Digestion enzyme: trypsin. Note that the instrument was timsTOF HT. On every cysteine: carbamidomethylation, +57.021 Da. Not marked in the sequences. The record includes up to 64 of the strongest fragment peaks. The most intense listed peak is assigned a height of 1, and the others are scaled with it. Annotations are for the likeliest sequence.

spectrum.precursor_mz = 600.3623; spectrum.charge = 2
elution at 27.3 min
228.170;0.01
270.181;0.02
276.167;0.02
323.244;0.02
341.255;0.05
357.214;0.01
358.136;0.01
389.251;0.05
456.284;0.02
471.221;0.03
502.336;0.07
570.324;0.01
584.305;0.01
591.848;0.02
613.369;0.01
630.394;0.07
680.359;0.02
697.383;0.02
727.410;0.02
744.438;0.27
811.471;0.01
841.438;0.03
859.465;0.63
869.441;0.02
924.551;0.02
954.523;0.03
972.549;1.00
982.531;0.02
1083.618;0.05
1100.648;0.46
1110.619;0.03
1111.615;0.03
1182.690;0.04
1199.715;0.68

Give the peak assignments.
228.170 [b2] | 276.167 [y2] | 323.244 [b3-H2O] | 341.255 [b3] | 357.214 [internal KID] | 358.136 [internal DNQ] | 389.251 [y3] | 456.284 [b4] | 471.221 [internal IDNQ] | 502.336 [y4] | 570.324 [b5] | 591.848 [parent-NH3(2+)] | 613.369 [y5-NH3] | 630.394 [y5] | 727.410 [y6-NH3] | 744.438 [y6] | 811.471 [b7] | 859.465 [y7] | 924.551 [b8] | 972.549 [y8] | 1083.618 [y9-NH3] | 1100.648 [y9] | 1199.715 [parent]

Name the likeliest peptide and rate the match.
VKIDNQIITR
Confidence: 99%

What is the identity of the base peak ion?
Peak m/z 972.549 -> y8: the last 8 residues (IDNQIITR), charge 1+.

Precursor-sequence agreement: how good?
The theoretical value, m/z 600.3590, yields a relative error of +5.6 ppm.

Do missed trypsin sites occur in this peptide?
The chain stayed uncut after K2, which makes 1.

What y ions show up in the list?
y2, y3, y4, y5, y6, y7, y8 and y9.